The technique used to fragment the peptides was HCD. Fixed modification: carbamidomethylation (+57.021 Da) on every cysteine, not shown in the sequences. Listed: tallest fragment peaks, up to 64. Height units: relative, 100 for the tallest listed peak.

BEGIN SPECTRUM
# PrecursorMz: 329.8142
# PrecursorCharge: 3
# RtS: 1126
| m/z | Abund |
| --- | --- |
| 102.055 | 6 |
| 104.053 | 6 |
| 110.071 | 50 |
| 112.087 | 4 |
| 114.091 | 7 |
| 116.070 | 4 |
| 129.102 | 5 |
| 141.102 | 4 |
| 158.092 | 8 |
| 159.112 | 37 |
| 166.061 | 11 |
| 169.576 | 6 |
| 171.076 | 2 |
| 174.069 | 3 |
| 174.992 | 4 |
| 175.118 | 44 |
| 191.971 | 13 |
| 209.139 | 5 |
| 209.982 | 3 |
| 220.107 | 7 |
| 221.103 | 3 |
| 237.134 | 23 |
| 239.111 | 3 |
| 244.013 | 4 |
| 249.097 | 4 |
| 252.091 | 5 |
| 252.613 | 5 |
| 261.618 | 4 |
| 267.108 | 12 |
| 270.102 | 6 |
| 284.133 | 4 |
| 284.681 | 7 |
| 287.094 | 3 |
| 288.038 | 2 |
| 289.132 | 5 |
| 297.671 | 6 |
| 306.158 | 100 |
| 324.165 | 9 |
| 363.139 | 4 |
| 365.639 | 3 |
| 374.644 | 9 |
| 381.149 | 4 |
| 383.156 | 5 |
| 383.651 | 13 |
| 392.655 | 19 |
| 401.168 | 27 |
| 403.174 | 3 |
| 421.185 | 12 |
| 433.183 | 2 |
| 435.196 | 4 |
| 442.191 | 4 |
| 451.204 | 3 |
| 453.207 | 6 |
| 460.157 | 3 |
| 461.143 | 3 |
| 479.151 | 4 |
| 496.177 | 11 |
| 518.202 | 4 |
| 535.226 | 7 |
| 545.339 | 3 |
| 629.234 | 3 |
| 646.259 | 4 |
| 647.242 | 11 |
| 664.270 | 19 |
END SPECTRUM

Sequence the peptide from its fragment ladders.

The precursor is at m/z 329.8142, its charge is 3+, and its neutral mass is 986.421 Da.

y ladder, starting at 19.018 for water plus a proton, read from the C-terminus:
y1 175.118: +156.100 = R
y2 306.158: +131.040 = M
y3 421.185: +115.027 = D
y4 535.226: +114.041 = N
y5 664.270: +129.044 = E
Final y -> MH+: 323.16 = possibly H + W (order not shown)

b-ion ladder, read starting at the N-terminus, from a single proton (1.007):
b(n) 324.165: +323.158 = possibly H + W (order not shown)
b(n) 453.207: +129.042 = E

These steps get as far as [gap 323.158]ENDMR, leaving the gaps open.

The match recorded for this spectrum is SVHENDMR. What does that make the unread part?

323.158 Da is SVH, whose residues add up to 323.159.
The peptide's calculated mass is 986.424 Da.

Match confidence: 99%
Peaks accounted for: 175.118 = y1 | 306.158 = y2 | 421.185 = y3 | 535.226 = y4 | 664.270 = y5 | 401.168 = y6++ | 324.165 = b3 | 453.207 = b4 | 158.092 = y1-NH3 | 289.132 = y2-NH3 | 403.174 = y3-H2O | 518.202 = y4-NH3 | 646.259 = y5-H2O | 647.242 = y5-NH3 | 392.655 = y6-NH3++ | 442.191 = y7-NH3++ | 435.196 = b4-H2O | 159.112 = a2 | 209.139 = int(VH-CO) | 237.134 = int(VH) | 239.111 = int(HE-CO) | 249.097 = int(HE-H2O) | 267.108 = int(HE) | 363.139 = int(HEN-H2O) | 381.149 = int(HEN) | 496.177 = int(HEND) | 102.055 = imm. E | 104.053 = imm. M | 110.071 = imm. H | 112.087 = imm. R-NH3